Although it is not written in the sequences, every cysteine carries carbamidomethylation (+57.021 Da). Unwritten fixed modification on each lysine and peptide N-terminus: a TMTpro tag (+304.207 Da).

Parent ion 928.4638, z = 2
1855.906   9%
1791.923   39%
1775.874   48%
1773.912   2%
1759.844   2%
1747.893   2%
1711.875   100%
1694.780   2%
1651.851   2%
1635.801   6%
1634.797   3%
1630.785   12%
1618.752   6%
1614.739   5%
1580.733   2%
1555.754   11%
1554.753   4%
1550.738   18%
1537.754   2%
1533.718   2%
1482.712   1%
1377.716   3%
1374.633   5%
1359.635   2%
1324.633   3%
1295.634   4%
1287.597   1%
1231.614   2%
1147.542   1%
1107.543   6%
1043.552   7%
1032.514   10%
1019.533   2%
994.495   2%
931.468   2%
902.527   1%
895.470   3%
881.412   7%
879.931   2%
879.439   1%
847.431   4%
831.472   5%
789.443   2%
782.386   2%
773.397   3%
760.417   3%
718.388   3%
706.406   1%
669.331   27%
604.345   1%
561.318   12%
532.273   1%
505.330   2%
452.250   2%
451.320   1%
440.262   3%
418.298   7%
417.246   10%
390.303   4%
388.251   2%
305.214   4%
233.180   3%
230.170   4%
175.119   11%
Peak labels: y1 = 175.119, cleaved tag = 305.214, a1 = 390.303, b1 = 418.298, b2 = 505.330, y4 = 561.318, b5-CH4SO = 760.417, y6 = 773.397, y8 = 931.468, b8-CH4SO = 1019.533, y9 = 1032.514, y10 = 1147.542, b10-CH4SO = 1231.614, y12-CH4SO = 1287.597, y13-CH4SO = 1374.633
Putative peptide: ISGM[Oxidation]DTGTPDICLR
Match confidence: very high, 99%
Runners-up: none
PTMs: oxidation on M4; Formula: C70[13C]7H131N19[15N]2O27S2; Monoisotopic mass: 1854.9140 Da; Precursor mass error: -0.5 ppm; From protein: LOW QUALITY PROTEIN: neuroblast differentiation-associated protein AHNAK-like (LOC103063636, A0A9F5N5L0); Organism: Python bivittatus; Neutral mass: 1854.913 Da

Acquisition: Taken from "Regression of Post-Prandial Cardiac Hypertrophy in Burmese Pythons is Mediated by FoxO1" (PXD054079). Taxonomy: Python bivittatus. Experimental condition: material: heart ventricle tissue; mixed: pooled feeding timepoints (TMT multiplex). Digest: trypsin. Data acquired on Q Exactive HF-X. Note that fragments of known charge are reported as if singly charged.